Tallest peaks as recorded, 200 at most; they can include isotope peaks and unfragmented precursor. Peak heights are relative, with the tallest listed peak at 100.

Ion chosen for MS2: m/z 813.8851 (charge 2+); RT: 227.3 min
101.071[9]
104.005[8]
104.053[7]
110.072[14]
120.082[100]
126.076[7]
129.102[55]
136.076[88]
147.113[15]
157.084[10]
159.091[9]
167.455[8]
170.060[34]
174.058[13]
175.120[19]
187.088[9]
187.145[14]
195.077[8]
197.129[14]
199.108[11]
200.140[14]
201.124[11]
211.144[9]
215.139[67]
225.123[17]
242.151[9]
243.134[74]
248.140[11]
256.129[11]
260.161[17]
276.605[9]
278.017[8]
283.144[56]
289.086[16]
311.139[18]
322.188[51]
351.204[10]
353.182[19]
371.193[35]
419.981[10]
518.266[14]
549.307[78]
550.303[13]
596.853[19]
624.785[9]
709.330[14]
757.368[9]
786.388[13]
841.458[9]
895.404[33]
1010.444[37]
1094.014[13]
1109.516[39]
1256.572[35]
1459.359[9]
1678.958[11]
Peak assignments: y1 at 147.113; y3 at 351.204; y5 at 549.307; y6 at 709.330; y7 at 895.404; y8 at 1010.444; y9 at 1109.516; y10 at 1256.572; b2 at 243.134; b3 at 371.193; b4 at 518.266; y1-H2O at 129.102; b2-H2O at 225.123; b3-H2O at 353.182; a2 at 215.139; int. PT at 199.108; int. IQ at 242.151; int. PTG at 256.129; Q immonium at 101.071; F immonium at 120.082; W immonium at 159.091
Sequence: [Acetyl]-SIQFVDWC[Carbamidomethyl]PTGFK
Assignment confidence: 0.99
Modifications: acetylation on the N-terminus and carbamidomethylation on C8; Elemental formula: C76H107N17O21S; Mass error: +0.5 ppm; Share of listed intensity explained: 54%; Observed mass: 1625.756 Da; Residues whose order the peaks leave open: S1-I2, P9-T10, G11-F12

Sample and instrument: The biological material was derived from Homo sapiens. Conditions of this sample: material: peripheral blood mononuclear cells; treatment: inflammatory stimulation plus dexamethasone; extract: cytoplasmic proteins. Protein cleavage by trypsin. The fragmentation method was HCD.